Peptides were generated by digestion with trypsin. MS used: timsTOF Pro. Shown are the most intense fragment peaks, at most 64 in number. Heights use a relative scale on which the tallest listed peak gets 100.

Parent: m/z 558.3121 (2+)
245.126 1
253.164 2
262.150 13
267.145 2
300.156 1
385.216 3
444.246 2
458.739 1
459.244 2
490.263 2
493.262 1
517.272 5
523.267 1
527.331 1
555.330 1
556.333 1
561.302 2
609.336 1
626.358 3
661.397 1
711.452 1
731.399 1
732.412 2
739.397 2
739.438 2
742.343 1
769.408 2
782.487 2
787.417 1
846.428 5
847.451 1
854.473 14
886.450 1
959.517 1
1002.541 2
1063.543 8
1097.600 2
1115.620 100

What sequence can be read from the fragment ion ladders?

The precursor ion (m/z 558.3121, charge 2+) has a neutral mass of 1114.610 Da.

From a start of water plus a proton (19.018), the y ions read from the C-terminal end:
y2 262.150: +243.132 = possibly D + K, or R + S
y4 490.263: +228.113 = possibly D + L/I, or E + V, or M + P
y5 561.302: +71.039 = A
y7 731.399: +170.097 = possibly A + V, or G + L/I
y8 846.428: +115.029 = D
y9 1002.541: +156.113 = R
The last y ion falls 113.08 short of MH+, which corresponds to L/I

The b-ion series, read from the N-terminus, with a start of 1.007 (one proton):
b 385.216: +384.209 = an unread stretch
b 555.330: +170.114 = possibly A + V, or G + L/I
b 626.358: +71.028 = A
b 739.438: +113.080 = L/I
b 854.473: +115.035 = D
MH+ - H2O - last b ion: 243.13 = possibly D + K, or R + S

These steps get as far as LRD{170.114}ALD{243.132}, leaving the gaps open. Mass does not tell L from I, so L stands for either.

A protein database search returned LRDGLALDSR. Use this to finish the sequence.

- GL: calculated 170.106, observed 170.114
- SR: calculated 243.133, observed 243.132
Its calculated mass is 1114.609 Da, and the precursor gives 1114.610.

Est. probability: 99%
What each peak is: 245.126 y2-NH3 | 253.164 b2-NH3 | 262.150 y2 | 300.156 ALD internal | 385.216 b3 | 490.263 y4 | 493.262 y9-NH3^2+ | 527.331 a5 | 555.330 b5 | 561.302 y5 | 609.336 b6-NH3 | 626.358 b6 | 711.452 a7 | 731.399 y7 | 739.438 b7 | 846.428 y8 | 854.473 b8 | 1002.541 y9 | 1115.620 prec